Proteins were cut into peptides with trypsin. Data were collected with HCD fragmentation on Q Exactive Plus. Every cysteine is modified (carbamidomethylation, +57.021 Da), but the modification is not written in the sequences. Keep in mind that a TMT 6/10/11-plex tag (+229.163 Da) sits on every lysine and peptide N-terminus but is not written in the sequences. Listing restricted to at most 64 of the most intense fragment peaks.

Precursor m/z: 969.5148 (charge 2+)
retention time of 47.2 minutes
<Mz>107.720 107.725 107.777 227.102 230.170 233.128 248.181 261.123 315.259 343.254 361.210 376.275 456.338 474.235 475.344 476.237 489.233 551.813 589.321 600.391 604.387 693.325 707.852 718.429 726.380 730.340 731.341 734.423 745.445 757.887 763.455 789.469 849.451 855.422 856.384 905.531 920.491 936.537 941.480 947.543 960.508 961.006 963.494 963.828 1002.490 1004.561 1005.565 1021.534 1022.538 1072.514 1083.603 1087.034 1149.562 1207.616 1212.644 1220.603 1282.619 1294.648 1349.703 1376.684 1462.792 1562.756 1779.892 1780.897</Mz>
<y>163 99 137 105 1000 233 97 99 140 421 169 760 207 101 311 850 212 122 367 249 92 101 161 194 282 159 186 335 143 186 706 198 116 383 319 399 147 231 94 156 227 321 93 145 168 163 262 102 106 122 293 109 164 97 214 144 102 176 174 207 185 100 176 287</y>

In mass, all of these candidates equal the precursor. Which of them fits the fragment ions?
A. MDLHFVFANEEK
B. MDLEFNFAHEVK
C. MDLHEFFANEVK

Answer C: MDLHEFFANEVK. Ion matches (b and y): 9 for A, 9 for B and 19 for C.

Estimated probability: 0.99
Peak labels: 376.28 y1; 475.34 y2; 604.39 y3; 718.43 y4; 789.47 y5; 936.54 y6; 1083.60 y7; 1212.64 y8; 1349.70 y9; 1462.79 y10; 361.21 b1; 476.24 b2; 589.32 b3; 726.38 b4; 855.42 b5; 1002.49 b6; 1149.56 b7; 1220.60 b8; 1562.76 b11; 960.51 prec-H2O²⁺; 961.01 prec-NH3²⁺; 230.17 whole tag